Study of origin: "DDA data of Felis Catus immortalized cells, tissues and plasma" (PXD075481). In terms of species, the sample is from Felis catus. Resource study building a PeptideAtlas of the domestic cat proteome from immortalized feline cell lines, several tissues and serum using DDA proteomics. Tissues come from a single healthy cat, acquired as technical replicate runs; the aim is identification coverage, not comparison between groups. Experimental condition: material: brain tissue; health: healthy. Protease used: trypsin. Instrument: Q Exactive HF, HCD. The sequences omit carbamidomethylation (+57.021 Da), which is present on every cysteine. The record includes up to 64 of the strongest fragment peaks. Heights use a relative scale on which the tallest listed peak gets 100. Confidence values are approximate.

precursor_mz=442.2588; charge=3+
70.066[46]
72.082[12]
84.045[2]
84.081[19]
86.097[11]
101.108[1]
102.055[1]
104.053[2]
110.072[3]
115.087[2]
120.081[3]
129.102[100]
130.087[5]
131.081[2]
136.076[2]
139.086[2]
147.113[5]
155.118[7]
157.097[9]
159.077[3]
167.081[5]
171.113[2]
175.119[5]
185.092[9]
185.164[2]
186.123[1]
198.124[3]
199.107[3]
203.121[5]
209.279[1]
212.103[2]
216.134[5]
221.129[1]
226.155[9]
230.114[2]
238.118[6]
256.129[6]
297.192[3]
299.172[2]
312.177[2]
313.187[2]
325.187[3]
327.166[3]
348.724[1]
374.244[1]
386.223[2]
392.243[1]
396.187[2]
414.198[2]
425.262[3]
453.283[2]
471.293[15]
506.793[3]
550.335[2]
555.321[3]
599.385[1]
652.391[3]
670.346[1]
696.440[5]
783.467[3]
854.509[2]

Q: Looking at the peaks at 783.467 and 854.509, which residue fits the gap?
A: The spacing of 71.042 matches alanine (A), whose residue mass is 71.037.

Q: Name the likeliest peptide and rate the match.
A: SKPSAASPKPGGLK [almost certain]

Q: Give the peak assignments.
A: y1 (147.113); y4 (374.244); y5 (471.293); y6 (599.385); y7 (696.440); y7^2 (348.724); y8 (783.467); y8^2 (392.243); y9 (854.509); y11^2 (506.793); y12^2 (555.321); b2 (216.134); b3 (313.187); b3^2 (157.097); y1-H2O (129.102); y1-NH3 (130.087); b2-H2O (198.124); b2-NH3 (199.107); internal PGG (212.103); internal SAA (230.114); internal PSA-H2O (238.118); internal PSA (256.129); internal PGGL (325.187); internal PSAA (327.166); internal PSAAS (414.198); internal PKPGGL (550.335); P immonium (70.066); K-NH3 immonium (84.081); L/I immonium (86.097); K immonium (101.108)